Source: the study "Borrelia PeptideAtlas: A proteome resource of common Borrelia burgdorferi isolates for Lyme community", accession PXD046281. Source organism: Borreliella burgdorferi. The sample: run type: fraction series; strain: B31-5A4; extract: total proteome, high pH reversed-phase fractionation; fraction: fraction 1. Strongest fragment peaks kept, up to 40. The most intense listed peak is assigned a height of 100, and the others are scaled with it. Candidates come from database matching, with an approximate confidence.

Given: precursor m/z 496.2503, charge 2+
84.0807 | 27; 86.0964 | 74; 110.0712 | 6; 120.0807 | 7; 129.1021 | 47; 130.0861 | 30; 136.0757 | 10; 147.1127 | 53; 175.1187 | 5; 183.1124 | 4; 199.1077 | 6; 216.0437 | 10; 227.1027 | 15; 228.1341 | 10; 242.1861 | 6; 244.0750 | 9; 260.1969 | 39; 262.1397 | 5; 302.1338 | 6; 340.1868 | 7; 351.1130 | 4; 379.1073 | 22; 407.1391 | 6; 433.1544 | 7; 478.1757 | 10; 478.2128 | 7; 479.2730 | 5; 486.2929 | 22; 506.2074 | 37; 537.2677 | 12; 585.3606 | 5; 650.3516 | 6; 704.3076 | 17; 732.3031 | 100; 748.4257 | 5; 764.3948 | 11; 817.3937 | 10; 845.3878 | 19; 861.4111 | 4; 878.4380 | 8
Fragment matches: -
Top candidate: no reliable match